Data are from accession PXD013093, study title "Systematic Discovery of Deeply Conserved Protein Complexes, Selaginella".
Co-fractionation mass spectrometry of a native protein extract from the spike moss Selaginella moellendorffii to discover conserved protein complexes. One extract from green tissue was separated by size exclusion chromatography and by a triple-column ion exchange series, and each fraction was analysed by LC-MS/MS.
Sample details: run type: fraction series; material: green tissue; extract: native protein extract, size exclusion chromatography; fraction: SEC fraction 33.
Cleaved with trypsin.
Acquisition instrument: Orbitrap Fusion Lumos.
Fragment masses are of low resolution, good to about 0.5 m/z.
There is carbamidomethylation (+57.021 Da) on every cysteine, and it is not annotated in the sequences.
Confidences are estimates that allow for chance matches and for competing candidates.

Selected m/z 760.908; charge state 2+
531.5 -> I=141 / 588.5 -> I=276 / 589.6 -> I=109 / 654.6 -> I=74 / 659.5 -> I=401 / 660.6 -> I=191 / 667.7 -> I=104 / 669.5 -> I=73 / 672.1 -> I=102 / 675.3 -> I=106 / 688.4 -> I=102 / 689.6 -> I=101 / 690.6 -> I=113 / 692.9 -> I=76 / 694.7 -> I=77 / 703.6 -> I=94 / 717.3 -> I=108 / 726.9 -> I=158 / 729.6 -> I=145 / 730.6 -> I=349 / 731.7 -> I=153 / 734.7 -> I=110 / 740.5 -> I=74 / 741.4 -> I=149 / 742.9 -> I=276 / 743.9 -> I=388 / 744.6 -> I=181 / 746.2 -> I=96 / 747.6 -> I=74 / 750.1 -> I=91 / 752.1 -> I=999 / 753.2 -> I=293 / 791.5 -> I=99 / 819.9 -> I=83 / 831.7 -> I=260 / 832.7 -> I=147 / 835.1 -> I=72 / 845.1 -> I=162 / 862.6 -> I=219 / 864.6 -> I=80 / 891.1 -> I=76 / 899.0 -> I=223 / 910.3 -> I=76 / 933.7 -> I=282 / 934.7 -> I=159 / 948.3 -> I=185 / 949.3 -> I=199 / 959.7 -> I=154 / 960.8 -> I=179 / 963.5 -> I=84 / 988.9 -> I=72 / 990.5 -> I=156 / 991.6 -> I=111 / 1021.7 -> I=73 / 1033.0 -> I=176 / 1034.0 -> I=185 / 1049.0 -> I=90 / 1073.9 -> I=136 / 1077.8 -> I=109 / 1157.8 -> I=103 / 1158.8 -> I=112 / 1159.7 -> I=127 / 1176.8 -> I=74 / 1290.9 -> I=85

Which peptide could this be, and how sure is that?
{"GEYVLQTAAGSVLGR": "99%"}

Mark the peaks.
531.5	y5
588.5	y6
589.6	y6+i
659.5	y7
660.6	y7+i
690.6	b6
730.6	y8
731.7	y8+i
752.1	precursor-H2O²⁺
791.5	b7
831.7	y9
832.7	y9+i
862.6	b8
933.7	b9
934.7	b9+i
959.7	y10
1077.8	b11
1158.8	b12-H2O
1159.7	b12-NH3
1176.8	b12

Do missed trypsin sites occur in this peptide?
No.

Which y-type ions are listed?
y5, y6, y7, y8, y9 and y10.

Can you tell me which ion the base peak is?
At m/z 752.1 the ion is precursor-H2O²⁺, which denotes the whole peptide after loss of water.

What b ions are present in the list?
b6, b7, b8, b9, b11 and b12.